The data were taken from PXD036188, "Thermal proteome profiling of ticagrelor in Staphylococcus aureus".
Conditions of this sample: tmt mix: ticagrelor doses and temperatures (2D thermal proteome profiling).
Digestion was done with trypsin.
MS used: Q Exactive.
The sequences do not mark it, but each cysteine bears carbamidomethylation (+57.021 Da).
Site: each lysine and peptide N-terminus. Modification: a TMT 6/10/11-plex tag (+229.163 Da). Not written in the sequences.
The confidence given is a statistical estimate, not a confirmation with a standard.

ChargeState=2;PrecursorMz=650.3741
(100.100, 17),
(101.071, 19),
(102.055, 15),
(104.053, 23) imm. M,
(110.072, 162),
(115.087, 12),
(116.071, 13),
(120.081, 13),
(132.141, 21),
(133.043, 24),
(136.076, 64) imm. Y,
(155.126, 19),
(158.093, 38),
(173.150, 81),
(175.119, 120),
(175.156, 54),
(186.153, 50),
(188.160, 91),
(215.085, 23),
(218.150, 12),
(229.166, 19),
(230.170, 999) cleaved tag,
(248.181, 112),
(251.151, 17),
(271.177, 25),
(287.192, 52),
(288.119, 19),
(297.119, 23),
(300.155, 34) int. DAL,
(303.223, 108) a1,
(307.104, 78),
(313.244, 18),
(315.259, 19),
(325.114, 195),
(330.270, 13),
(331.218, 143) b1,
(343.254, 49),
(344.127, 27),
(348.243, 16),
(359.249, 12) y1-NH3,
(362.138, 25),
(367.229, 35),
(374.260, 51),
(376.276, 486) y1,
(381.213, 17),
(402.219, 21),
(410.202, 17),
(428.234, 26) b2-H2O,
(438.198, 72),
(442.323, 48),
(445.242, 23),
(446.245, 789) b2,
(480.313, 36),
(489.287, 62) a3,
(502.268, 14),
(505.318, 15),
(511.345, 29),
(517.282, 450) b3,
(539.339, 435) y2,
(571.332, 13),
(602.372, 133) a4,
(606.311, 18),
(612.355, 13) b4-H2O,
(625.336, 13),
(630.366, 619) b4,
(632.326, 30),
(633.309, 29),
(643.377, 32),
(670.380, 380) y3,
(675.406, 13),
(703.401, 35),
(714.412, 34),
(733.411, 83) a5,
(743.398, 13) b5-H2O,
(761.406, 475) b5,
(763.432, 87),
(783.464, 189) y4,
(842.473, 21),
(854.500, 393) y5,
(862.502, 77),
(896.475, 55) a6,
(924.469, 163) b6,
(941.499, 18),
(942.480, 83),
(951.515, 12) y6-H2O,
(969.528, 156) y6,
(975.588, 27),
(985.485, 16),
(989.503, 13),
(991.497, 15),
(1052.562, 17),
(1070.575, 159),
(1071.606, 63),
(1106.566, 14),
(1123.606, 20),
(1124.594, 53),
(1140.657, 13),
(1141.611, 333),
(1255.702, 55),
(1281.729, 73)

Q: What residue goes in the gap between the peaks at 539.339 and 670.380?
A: It works out to 131.041, which fits methionine (M) (residue mass 131.040).

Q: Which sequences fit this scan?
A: TDALMYK
Assignment confidence: 99%

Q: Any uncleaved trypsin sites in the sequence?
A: None were missed.